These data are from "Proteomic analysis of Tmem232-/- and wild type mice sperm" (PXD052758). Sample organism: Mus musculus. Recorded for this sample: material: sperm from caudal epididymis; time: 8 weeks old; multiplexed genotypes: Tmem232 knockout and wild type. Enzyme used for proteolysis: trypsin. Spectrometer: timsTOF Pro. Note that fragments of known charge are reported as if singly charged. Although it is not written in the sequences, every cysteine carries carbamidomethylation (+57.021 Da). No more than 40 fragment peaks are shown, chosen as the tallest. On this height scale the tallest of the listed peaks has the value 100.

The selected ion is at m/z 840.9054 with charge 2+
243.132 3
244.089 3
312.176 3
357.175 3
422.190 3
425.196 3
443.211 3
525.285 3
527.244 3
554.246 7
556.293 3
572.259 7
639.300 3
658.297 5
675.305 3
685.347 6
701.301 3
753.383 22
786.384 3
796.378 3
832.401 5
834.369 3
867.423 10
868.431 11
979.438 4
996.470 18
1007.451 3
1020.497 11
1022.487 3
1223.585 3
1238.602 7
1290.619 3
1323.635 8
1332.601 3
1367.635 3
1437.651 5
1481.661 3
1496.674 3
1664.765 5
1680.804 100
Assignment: ALEEELENPMNVHR
Confidence: firm
Formula: C70H113N21O25S | Calculated monoisotopic mass: 1679.7937 Da | Precursor error: +1.5 ppm | Explained intensity: 76% | Order taken from the database: A1-L2, P9-M10, N11-V12, H13-R14
Identified fragments:
ion	m/z
y2	312.18
y4	525.29
y6	753.38
y7	867.42
y8	996.47
y10	1238.60
y11	1367.64
y12	1496.67
b4	443.21
b5	572.26
b6	685.35
y5-NH3	639.30
y8-NH3	979.44
y11-H2O^2+	675.31
b4-H2O	425.20
b5-H2O	554.25
b7-H2O	796.38
b9-H2O	1007.45
p-NH3^2+	832.40
p	1680.80
int LEN	357.18
y7 iso1	868.43